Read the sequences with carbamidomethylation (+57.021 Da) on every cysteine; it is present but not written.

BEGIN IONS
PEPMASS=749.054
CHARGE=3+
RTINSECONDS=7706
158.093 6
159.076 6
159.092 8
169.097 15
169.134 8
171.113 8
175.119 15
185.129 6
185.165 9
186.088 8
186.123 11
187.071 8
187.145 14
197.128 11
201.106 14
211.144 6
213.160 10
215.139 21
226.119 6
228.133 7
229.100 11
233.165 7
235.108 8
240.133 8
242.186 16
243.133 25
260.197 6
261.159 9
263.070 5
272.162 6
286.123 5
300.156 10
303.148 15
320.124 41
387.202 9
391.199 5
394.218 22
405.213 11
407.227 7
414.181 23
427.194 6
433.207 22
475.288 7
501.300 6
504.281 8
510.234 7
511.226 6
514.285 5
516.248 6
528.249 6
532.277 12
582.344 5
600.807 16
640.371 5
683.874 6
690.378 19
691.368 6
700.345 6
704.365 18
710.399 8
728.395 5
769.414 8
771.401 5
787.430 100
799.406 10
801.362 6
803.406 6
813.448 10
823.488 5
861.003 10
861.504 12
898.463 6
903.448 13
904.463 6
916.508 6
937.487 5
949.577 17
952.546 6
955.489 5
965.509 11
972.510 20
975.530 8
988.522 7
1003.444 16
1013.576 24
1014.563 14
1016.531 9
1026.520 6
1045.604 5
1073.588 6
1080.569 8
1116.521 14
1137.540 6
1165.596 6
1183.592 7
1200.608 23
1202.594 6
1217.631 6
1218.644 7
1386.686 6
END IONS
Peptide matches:
1. GDFIVLTIGEPMGQPGGTNTLK - almost certain
Modified residues: none
Chemical formula: C99H161N25O32S
Calculated monoisotopic mass: 2244.1460 Da
Cleavages seen: 10 of 21
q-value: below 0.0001
Observed mass: 2244.140 Da
Labelled peaks:
* 242.19 = y_2-H2O
* 260.20 = y_2
* 272.16 = internal-TIG
* 286.12 = internal-PMG
* 300.16 = internal-IGE
* 320.12 = b_3
* 394.22 = y_8²⁺
* 405.21 = a_4
* 414.18 = internal-PMGQ
* 427.19 = internal-PGGTN
* 433.21 = b_4
* 475.29 = y_4
* 504.28 = a_5
* 532.28 = b_5
* 600.81 = y_12²⁺
* 690.38 = y_7
* 728.40 = b_7-H2O
* 769.41 = y_8-H2O
* 787.43 = y_8
* 898.46 = y_9-NH3
* 916.51 = b_9
* 955.49 = y_10-NH3
* 972.51 = y_10
* 1200.61 = y_12

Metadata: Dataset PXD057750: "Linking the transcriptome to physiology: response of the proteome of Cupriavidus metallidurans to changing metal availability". The sample originates from Cupriavidus metallidurans CH34. Experimental condition: medium: Tris-buffered mineral salt medium with sodium gluconate. Enzymatic digestion was performed using trypsin. Measured on Orbitrap Exploris 480 (HCD).